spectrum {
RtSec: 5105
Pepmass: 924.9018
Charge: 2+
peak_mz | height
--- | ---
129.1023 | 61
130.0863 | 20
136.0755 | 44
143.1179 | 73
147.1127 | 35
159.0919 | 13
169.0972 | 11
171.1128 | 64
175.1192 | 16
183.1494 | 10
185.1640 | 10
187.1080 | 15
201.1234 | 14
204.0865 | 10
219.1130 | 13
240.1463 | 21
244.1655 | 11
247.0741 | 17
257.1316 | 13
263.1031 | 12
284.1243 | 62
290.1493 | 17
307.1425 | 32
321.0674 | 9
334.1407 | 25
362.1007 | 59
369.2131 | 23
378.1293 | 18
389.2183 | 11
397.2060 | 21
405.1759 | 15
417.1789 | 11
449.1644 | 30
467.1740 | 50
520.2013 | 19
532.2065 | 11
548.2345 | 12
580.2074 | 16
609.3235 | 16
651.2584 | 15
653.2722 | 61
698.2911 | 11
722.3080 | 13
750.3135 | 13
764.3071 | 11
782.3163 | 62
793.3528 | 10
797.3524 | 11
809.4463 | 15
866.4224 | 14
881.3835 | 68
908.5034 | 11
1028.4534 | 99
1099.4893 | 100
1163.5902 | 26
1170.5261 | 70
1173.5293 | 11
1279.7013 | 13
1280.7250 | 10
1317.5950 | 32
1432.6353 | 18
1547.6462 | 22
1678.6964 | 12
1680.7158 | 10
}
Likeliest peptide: AVMDDFAAFVEK[Carboxymethyl]C[Carbamidomethyl]C[Carbamidomethyl]K - moderate
Observed mass: 1847.789 Da
Interpreted peaks: 147.1127 -> y1, 307.1425 -> y2, 467.1740 -> y3, 653.2722 -> y4, 782.3163 -> y5, 881.3835 -> y6, 1028.4534 -> y7, 1099.4893 -> y8, 1170.5261 -> y9, 1317.5950 -> y10, 1547.6462 -> y12, 1678.6964 -> y13, 171.1128 -> b2, 417.1789 -> b4, 532.2065 -> b5, 750.3135 -> b7, 129.1023 -> y1-H2O, 130.0863 -> y1-NH3, 449.1644 -> y3-H2O, 764.3071 -> y5-H2O, 143.1179 -> a2, 219.1130 -> internal FA, 247.0741 -> internal MD, 263.1031 -> internal DF, 290.1493 -> internal FAA, 321.0674 -> internal C[Carbamidomethyl]C[Carbamidomethyl], 334.1407 -> internal DFA, 362.1007 -> internal MDD, 378.1293 -> internal DDF, 389.2183 -> internal AAFV, 405.1759 -> internal DFAA

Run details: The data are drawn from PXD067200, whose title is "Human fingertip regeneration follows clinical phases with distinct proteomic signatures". Sample from Homo sapiens. Recorded for this sample: material: wound fluid; clinical group: fingertip amputation wound; treatment: silicone finger cap. Enzymatic digestion was performed using trypsin. The spectra were recorded on Q Exactive HF.